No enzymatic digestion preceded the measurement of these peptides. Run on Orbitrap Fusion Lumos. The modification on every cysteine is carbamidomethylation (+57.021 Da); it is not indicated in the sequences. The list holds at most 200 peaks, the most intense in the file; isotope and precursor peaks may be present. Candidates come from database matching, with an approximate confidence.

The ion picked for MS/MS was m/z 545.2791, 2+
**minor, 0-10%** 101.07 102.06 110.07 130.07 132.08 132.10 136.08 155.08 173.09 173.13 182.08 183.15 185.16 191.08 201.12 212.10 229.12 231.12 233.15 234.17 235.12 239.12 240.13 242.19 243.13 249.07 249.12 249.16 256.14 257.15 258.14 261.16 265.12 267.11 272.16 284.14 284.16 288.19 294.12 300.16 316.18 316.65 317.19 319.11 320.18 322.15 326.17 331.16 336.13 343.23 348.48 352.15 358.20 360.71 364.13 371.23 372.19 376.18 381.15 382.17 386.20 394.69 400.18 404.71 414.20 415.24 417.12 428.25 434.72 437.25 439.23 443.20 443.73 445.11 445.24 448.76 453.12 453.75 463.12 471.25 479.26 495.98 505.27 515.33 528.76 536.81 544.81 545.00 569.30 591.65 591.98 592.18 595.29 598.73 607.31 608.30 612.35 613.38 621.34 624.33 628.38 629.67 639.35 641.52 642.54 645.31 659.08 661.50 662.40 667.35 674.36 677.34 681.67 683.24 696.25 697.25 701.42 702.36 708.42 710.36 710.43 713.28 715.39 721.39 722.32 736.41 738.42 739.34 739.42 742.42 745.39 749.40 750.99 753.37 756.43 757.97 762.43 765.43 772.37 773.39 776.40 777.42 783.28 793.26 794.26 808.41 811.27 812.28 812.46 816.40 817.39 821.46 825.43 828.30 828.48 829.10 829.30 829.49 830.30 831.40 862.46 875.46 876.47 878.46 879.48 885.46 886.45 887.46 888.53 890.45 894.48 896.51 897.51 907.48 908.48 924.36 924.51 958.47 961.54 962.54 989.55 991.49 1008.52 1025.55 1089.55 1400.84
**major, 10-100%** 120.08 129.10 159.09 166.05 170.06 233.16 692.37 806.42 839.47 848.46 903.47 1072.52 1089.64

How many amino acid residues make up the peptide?
9 residues in total.

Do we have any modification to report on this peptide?
Yes, oxidation on M9.

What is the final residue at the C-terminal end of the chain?
Methionine, M.

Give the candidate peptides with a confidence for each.
WPNARISVM[+15.9949]
Est. probability: 99%

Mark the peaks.
903.47  y8
839.47  y8-CH4SO
806.42  y7
159.09  imm W
166.05  y1
692.37  y6
1089.55  prec
742.42  y7-CH4SO
907.48  b8-NH3
808.41  b7-NH3
885.46  y8-H2O
924.51  b8
265.12  y2
284.14  b2
886.45  y8-NH3
896.51  a8
201.12  y2-CH4SO
256.14  a2
628.38  y6-CH4SO
621.34  y5
639.35  int. PNARIS
102.06  y1-CH4SO
825.43  b7
352.15  y3
674.36  y6-H2O
381.15  b3-NH3
443.73  y8-NH3++
608.30  b5-NH3
908.48  b8-NH3 isotope
404.71  b7-NH3++
607.31  b5-H2O
453.75  b8-H2O++
257.15  a2 isotope
887.46  y8-NH3 isotope
897.51  a8 isotope

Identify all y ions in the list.
y1, y2, y3, y5, y6, y7 and y8.

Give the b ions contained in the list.
b2, b7 and b8.

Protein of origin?
Methylcrotonoyl-CoA carboxylase beta chain, mitochondrial (MCCC2, Q9HCC0, Homo sapiens), residues 465 to 473 (not unique: other genes encoding it, 10).

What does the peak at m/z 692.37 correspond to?
At m/z 692.37: y6, corresponding to the last 6 residues (ARISVM), charge 1+.